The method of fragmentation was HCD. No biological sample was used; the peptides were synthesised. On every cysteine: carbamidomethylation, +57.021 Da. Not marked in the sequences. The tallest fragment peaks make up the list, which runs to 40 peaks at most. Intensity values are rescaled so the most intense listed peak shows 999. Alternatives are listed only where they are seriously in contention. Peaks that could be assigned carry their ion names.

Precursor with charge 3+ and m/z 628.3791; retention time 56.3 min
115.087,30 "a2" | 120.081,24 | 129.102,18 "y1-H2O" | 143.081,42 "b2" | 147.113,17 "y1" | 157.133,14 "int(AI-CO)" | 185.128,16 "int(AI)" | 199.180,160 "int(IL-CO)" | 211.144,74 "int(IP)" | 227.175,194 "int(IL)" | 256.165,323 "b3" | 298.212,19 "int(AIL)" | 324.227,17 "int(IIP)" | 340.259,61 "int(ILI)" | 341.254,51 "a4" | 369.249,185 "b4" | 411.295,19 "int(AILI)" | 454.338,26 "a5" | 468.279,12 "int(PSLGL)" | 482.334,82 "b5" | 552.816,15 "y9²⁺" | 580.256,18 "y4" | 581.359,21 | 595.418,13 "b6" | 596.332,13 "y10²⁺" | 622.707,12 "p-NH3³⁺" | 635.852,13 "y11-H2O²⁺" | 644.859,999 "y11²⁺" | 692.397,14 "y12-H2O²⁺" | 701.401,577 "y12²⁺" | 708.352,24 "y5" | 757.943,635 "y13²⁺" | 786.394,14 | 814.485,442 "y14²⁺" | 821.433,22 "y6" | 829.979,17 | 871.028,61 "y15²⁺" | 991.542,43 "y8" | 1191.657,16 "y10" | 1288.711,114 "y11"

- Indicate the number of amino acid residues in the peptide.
  Peptide length = 17 residues.

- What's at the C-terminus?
  K, that is, lysine.

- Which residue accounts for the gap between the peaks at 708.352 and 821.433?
  Measured gap 113.081 versus residue mass 113.084: a match to leucine or isoleucine (L/I).

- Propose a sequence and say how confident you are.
  AAILIIPSLGLIKCCLK - near certain, 99%

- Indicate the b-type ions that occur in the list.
  b2, b3, b4, b5 and b6.

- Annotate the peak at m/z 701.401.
  At m/z 701.401 the ion is y12²⁺, which denotes the last 12 residues (IPSLGLIKCCLK), charge 2+.